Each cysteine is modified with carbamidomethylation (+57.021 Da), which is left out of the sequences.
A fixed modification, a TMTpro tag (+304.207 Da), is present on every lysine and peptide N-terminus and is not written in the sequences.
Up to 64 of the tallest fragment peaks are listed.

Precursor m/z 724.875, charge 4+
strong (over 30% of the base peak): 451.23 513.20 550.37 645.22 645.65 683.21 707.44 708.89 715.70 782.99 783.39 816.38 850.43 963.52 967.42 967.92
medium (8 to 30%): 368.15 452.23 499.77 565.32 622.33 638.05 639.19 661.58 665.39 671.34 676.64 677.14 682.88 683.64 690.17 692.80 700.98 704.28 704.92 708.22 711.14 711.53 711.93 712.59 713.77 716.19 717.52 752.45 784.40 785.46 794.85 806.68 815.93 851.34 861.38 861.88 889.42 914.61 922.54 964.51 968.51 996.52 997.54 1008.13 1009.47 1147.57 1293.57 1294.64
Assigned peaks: 707.44 [a4], 967.42 [y15++], 850.43 [b5], 451.23 [y1], 783.39 [b19+++], 645.22 [b10++], 963.52 [b6], 550.37 [y2], 683.21 [y16+++], 816.38 [b20+++], 861.38 [y13++], 752.45 [y4], 665.39 [y3], 851.34 [b5 isotope], 1147.57 [a8], 622.33 [b3], 452.23 [y1 isotope], 704.92 [b11-H2O++], 964.51 [b6 isotope], 565.32 [b2], 889.42 [b14++]
Suggested sequence: IM(+15.99)GLDLPDGGHLTHGYM(+15.99)SDVK (secure)
Modified residues: oxidation on M2 and oxidation on M17
Formula: C114[13C]14H204N28[15N]4O39S2
Monoisotopic mass: 2895.4756 Da
Explained intensity: 49%
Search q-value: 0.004
Neutral mass: 2895.471 Da

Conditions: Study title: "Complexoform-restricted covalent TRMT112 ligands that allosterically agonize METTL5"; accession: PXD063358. The sample was prepared from Homo sapiens. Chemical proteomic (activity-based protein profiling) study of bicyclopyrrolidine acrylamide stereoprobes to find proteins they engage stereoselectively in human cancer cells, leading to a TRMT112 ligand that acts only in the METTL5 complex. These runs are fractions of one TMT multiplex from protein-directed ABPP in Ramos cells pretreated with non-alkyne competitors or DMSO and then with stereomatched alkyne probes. Ramos cells treated with competitors (50 µM, 3 h) then alkyne probes (10 µM, 1 h); lysate click-conjugated to biotin-azide, streptavidin-enriched, on-bead trypsin digest, TMT labelled, fractionated; C18 nanoLC, Orbitrap MS3-based TMT quantification. Digestion protease: trypsin. Method used for fragmentation: CID. Expect fragment mass errors of up to 0.5 m/z.